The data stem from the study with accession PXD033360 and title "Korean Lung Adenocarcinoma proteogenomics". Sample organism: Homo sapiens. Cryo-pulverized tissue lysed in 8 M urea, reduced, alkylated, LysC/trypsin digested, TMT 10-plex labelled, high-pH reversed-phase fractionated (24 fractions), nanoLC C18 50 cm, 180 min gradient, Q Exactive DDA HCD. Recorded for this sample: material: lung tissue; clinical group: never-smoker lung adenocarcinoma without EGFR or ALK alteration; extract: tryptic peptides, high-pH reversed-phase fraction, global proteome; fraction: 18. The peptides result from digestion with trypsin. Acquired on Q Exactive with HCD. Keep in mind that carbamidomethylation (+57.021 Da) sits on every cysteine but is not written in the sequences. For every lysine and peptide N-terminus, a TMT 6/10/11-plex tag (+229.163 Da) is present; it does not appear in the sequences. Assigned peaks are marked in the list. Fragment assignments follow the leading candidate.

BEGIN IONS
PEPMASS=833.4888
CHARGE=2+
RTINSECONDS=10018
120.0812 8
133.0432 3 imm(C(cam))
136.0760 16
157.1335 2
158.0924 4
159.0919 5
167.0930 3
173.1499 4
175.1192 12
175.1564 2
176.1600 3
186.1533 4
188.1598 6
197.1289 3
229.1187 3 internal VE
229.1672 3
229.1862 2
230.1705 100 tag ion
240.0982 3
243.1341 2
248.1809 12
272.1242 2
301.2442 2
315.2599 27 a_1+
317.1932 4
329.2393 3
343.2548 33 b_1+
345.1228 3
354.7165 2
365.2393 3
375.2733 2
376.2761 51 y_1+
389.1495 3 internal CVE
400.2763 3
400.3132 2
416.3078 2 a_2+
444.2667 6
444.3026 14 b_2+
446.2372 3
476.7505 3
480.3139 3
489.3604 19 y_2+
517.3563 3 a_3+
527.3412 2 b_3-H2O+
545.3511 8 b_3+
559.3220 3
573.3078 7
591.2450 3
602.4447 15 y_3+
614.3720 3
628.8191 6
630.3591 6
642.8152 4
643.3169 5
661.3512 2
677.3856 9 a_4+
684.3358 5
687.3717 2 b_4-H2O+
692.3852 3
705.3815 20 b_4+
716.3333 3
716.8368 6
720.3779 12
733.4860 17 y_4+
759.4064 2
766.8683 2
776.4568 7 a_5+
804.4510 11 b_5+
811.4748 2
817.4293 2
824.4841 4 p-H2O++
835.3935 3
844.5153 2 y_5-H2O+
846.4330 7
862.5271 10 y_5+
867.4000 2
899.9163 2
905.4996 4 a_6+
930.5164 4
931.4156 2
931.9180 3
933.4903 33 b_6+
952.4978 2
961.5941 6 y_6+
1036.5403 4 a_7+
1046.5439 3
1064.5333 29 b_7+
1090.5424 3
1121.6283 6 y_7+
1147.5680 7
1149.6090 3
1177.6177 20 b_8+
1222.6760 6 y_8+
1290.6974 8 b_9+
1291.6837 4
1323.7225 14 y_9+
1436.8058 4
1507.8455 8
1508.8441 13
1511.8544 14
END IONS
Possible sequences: {"ITTCVEMLIK": "99%"}
Elemental formula: C68[13C]8H134N14[15N]2O20S2
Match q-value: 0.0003
Protein match: Unconventional myosin-IXb (MYO9B, Q13459)
Protein positions: 1873-1882
Protein's organism: Homo sapiens
Observed mass: 1664.963 Da
Order not shown by the fragments: none